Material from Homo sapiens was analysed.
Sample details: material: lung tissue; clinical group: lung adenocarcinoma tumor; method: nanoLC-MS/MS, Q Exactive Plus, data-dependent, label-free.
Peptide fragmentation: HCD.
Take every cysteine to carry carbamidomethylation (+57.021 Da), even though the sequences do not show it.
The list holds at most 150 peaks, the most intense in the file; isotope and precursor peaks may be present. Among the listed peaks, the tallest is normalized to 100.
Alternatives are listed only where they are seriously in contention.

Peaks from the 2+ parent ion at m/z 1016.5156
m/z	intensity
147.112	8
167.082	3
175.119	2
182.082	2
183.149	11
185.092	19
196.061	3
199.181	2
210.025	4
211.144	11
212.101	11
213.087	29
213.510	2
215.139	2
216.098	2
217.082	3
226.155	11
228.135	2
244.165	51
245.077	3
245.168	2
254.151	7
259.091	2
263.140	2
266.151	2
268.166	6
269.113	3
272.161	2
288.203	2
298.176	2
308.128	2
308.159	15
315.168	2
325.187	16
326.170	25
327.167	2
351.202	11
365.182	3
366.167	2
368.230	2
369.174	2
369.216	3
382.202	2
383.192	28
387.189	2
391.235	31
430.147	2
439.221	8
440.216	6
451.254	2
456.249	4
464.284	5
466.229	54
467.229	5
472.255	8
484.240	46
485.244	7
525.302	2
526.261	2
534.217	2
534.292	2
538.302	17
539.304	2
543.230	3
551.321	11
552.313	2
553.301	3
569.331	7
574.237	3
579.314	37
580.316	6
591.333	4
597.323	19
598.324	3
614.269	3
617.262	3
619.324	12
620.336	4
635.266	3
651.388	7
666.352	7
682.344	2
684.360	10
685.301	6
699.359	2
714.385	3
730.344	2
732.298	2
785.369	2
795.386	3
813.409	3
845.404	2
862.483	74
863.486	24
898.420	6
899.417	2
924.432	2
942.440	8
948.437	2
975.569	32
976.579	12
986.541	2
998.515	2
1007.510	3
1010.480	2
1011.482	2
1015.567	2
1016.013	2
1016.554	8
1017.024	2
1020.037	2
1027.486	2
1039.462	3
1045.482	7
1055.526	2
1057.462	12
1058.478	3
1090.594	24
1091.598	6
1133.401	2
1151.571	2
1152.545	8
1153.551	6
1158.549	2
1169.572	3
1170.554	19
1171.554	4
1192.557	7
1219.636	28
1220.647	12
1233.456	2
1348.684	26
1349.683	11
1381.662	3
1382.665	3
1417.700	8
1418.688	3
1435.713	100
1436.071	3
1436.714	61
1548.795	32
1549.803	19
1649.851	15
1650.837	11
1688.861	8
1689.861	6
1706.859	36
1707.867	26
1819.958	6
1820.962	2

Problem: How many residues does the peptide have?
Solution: 18 residues in total.

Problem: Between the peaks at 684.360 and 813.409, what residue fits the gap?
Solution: Peak-to-peak difference 129.049; matches glutamate (E), residue mass 129.043.

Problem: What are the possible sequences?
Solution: DPLGTISEEDLPNLFFPK
Chance of being right: 0.99
Competing matches: none

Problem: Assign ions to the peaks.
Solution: 147.112 y1; 183.149 internal PL-CO; 185.092 a2; 211.144 internal PL; 212.101 internal PN; 213.087 b2; 215.139 internal TI; 217.082 internal SE; 226.155 y2-H2O; 228.135 internal NL; 244.165 y2; 245.077 internal ED; 245.168 y2 13C; 254.151 internal LGT-H2O; 259.091 internal EE; 268.166 internal PLG; 272.161 internal LGT; 298.176 a3; 308.159 b3-H2O; 325.187 internal LPN; 326.170 b3; 365.182 b4-H2O; 369.216 internal PLGT; 383.192 b4; 391.235 y3; 440.216 internal DLPN; 456.249 a5; 466.229 b5-H2O; 467.229 b5-H2O 13C; 472.255 internal PNLF; 484.240 b5; 485.244 b5 13C; 538.302 y4; 539.304 y4 13C; 569.331 a6; 579.314 b6-H2O; 580.316 b6-H2O 13C; 597.323 b6; 598.324 b6 13C; 619.324 internal PNLFF; 651.388 y5; 666.352 b7-H2O; 684.360 b7; 795.386 b8-H2O; 813.409 b8; 862.483 y7; 863.486 y7 13C; 924.432 b9-H2O; 942.440 b9; 975.569 y8; 976.579 y8 13C; 1007.510 precursor-H2O^2; 1039.462 b10-H2O; 1057.462 b10; 1090.594 y9; 1091.598 y9 13C; 1152.545 b11-H2O; 1153.551 b11-H2O 13C; 1170.554 b11; 1171.554 b11 13C; 1219.636 y10; 1220.647 y10 13C; 1348.684 y11; 1349.683 y11 13C; 1381.662 b13; 1382.665 b13 13C; 1417.700 y12-H2O; 1435.713 y12; 1436.714 y12 13C; 1548.795 y13; 1549.803 y13 13C; 1649.851 y14; 1688.861 y15-H2O; 1689.861 y15-H2O 13C; 1706.859 y15; 1707.867 y15 13C; 1819.958 y16; 1820.962 y16 13C

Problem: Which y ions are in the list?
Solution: y1, y2, y3, y4, y5, y7, y8, y9, y10, y11, y12, y13, y14, y15 and y16.

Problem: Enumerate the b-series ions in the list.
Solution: b2, b3, b4, b5, b6, b7, b8, b9, b10, b11 and b13.

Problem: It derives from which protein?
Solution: Olfactomedin-like protein 1 (OLFML1, Q6UWY5), residues 346 to 363.

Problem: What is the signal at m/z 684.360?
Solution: The peak at m/z 684.360 is b7: the first 7 residues (DPLGTIS), charge 1+.